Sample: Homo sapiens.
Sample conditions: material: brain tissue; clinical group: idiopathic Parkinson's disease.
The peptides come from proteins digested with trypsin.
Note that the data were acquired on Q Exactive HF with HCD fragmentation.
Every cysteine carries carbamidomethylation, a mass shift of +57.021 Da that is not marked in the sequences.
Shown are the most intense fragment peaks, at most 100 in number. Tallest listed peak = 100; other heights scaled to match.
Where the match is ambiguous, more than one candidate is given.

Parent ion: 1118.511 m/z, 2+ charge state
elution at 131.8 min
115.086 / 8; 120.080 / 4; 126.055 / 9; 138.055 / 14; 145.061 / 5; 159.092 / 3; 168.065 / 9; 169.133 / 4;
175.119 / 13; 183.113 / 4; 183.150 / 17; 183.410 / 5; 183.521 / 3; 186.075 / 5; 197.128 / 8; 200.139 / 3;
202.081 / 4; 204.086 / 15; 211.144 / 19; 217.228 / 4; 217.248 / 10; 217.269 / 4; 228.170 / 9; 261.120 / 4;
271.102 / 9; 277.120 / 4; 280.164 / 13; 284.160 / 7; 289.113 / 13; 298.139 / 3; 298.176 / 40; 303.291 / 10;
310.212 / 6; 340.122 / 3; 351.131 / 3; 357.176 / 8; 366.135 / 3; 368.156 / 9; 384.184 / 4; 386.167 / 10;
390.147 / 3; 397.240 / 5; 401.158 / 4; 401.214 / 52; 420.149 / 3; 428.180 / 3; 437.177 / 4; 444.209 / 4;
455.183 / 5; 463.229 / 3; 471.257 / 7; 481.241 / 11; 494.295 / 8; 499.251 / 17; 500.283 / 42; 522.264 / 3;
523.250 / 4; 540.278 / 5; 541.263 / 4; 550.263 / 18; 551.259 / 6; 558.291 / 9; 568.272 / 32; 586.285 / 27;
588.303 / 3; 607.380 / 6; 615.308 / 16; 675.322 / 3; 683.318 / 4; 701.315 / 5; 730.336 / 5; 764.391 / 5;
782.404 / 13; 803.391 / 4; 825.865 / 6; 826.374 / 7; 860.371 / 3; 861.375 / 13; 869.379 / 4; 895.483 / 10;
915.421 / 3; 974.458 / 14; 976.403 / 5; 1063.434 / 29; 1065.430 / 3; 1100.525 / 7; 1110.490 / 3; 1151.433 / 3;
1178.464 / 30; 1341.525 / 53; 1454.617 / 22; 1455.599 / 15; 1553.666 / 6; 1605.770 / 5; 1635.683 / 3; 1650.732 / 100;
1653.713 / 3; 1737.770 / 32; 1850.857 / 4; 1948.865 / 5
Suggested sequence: SGGSPLSPVIYDSDMDDVPER (confidence 0.99)
Chemical formula: C94H146N24O37S; Backbone bonds with an ion: 18 of 20; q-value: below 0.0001; Species: Homo sapiens; Observed mass: 2235.007 Da; Residues the ladder does not order: S1-G2, P19-E20
Fragment assignments: 175.119 = y1, 401.214 = y3, 500.283 = y4, 615.308 = y5, 730.336 = y6, 861.375 = y7, 976.403 = y8, 1063.434 = y9, 1178.464 = y10, 1341.525 = y11, 1454.617 = y12, 1553.666 = y13, 1650.732 = y14, 825.865 = y14++, 1737.770 = y15, 869.379 = y15++, 1850.857 = y16, 974.458 = y17++, 145.061 = b2, 202.081 = b3, 289.113 = b4, 386.167 = b5, 499.251 = b6, 586.285 = b7, 782.404 = b9, 895.483 = b10, 384.184 = y3-NH3, 860.371 = y15-H2O++, 271.102 = b4-H2O, 368.156 = b5-H2O, 481.241 = b6-H2O, 568.272 = b7-H2O, 764.391 = b9-H2O, 261.120 = a4, 471.257 = a6, 558.291 = a7, 169.133 = PV-CO internal, 183.150 = PL-CO internal, 197.128 = PV internal, 211.144 = PL internal, 280.164 = SPL-H2O internal, 284.160 = SPV internal, 298.176 = SPL internal, 310.212 = PVI internal, 494.295 = PLSPV internal, 588.303 = PVIYD internal, 607.380 = PLSPVI internal, 826.374 = y14++ isotope